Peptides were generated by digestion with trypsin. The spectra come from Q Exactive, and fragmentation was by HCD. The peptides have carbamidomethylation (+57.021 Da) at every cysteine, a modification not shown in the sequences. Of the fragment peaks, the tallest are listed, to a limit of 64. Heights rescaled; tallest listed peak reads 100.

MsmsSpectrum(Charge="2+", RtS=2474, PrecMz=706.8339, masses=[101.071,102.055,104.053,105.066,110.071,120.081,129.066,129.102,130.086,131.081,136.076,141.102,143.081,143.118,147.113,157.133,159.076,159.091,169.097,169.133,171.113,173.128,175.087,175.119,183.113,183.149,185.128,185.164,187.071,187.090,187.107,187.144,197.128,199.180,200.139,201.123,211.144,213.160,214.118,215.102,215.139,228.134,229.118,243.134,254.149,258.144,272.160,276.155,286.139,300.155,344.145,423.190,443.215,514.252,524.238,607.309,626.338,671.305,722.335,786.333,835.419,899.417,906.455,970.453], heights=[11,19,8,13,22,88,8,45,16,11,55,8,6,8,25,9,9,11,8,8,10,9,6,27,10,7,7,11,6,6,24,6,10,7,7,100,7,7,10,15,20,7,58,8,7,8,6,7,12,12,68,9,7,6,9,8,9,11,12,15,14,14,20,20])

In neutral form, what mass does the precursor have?
It is 1411.653 Da, since (m/z − 1.00728) × 2 gives that value.

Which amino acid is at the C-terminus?
K, that is, lysine.

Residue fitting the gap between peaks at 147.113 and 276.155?
With a residue mass of 129.043, glutamate (E) matches the gap of 129.042.

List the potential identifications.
{"DLDVALDFTM[Oxidation]EK": "firm"}

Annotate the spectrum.
102.06  immonium E
104.05  immonium M
120.08  immonium F
129.10  y1-18
130.09  y1-17
143.12  internal VA-28
147.11  y1
157.13  internal AL-28
171.11  internal VA
185.13  internal AL
187.11  internal DV-28
201.12  a2
215.10  internal DV
229.12  b2
258.14  y2-18
276.16  y2
286.14  internal DVA
300.16  internal ALD
344.15  b3
423.19  y3
443.22  b4
514.25  b5
524.24  y4
607.31  y5-64
671.31  y5
722.34  y6-64
786.33  y6
835.42  y7-64
899.42  y7
906.46  y8-64
970.45  y8

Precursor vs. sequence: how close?
Calculated m/z 706.8343 implies an error of -0.6 ppm.

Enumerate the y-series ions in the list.
y1, y2, y3, y4, y5, y6, y7 and y8.